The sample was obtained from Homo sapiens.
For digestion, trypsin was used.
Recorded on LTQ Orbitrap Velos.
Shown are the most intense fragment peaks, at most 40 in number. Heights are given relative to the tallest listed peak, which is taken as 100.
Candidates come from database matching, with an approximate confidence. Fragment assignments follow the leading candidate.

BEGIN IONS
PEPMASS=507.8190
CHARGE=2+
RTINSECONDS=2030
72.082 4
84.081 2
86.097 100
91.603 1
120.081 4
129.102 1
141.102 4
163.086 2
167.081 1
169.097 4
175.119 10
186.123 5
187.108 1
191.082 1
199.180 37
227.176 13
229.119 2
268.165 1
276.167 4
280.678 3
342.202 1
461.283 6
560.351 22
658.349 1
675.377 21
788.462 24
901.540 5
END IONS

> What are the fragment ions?
y1 +R 175.119, y2 +T 276.167, y3 +K[Carbamidomethyl] 461.283, y4 +V 560.351, y4^2+ 280.678, y5 +D 675.377, y6 +L 788.462, y7 +L 901.540, b2 +IL 227.176, y5-NH3 658.349, a2 199.180, internal-LD 229.119, internal-LLD 342.202, imm(V) 72.082, imm(L/I) 86.097

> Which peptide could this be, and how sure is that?
ILLDVK[Carbamidomethyl]TR (good, 90%)

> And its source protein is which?
Keratin, type I cytoskeletal 14 (KRT14, P02533), residues 400 to 407; number of other genes with the same peptide: 2.

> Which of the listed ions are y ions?
y1, y2, y3, y4, y5, y6 and y7.

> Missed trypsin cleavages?
Count: 0.